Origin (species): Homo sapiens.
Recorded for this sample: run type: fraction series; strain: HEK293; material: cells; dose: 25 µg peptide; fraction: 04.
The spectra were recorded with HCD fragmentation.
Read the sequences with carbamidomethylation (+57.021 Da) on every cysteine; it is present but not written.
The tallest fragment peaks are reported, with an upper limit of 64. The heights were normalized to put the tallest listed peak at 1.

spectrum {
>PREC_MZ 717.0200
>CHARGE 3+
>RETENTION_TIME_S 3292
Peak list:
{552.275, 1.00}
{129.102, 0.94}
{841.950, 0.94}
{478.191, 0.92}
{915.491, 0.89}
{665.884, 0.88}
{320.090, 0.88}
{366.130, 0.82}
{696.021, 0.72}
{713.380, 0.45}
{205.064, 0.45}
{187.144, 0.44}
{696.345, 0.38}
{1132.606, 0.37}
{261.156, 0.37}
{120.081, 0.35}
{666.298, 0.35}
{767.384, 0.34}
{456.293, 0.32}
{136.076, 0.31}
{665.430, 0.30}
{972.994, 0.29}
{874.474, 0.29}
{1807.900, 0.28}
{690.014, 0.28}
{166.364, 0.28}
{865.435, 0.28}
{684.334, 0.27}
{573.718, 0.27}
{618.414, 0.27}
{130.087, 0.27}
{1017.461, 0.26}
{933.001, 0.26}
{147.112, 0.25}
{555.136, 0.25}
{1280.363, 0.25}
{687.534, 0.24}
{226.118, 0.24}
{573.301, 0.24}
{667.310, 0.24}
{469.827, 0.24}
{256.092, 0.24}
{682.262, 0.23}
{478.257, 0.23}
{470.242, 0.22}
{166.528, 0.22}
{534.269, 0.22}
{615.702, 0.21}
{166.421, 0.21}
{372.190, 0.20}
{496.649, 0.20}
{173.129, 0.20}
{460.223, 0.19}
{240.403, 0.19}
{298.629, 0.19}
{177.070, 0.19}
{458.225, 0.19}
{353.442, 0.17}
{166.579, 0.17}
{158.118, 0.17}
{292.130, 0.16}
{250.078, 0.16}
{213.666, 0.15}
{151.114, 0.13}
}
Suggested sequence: M[+15.9949]GDFGSIHRPGIVVDYQNK (confidence 99%)
Mods: oxidation on M1
Elemental formula: C94H145N27O29S
Mass error: -1.9 ppm
Backbone bonds with an ion: 10 of 18
From protein: DBIRD complex subunit ZNF326 (ZNF326, Q5BKZ1)
Position in protein: 207-225
Protein's organism: Homo sapiens
Observed mass: 2148.038 Da
Peaks accounted for:
552.275 → y4
129.102 → y1-H2O
841.950 → y15²⁺
915.491 → y16²⁺
320.090 → b3
713.380 → y12²⁺
205.064 → b2
1132.606 → y10
261.156 → y2
120.081 → F immonium
136.076 → Y immonium
972.994 → y17²⁺
865.435 → y7
130.087 → y1-NH3
1017.461 → b9
147.112 → y1
667.310 → y5
256.092 → b3-CH4SO
534.269 → y4-H2O
372.190 → y3-NH3
177.070 → a2
292.130 → int(FGS)